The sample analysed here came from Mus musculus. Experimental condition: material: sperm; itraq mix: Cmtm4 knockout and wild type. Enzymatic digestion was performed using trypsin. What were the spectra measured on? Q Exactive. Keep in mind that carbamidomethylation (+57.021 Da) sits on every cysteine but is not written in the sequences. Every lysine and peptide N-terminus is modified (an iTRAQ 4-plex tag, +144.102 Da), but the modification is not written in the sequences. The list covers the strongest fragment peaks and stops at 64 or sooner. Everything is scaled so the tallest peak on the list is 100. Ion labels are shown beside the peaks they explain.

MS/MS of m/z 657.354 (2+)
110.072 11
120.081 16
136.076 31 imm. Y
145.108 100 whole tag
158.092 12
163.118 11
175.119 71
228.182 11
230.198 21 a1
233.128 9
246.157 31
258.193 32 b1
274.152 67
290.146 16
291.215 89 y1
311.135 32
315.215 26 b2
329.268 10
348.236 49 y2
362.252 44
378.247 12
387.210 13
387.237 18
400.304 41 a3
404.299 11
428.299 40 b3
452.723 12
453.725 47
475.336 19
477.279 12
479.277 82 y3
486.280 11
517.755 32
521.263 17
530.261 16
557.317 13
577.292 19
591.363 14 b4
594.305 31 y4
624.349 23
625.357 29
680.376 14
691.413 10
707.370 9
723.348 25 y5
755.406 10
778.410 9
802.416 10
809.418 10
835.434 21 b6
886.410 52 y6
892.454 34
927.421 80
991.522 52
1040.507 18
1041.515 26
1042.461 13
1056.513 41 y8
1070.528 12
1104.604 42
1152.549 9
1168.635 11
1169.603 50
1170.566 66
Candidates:
- LGIYEDMGK: 99%
Explained intensity: 38% | Cleavages seen: 8 of 8 | From protein: Alpha-N-acetylgalactosaminidase (Naga, Q9QWR8) | Protein's organism: Mus musculus | Observed mass: 1312.693 Da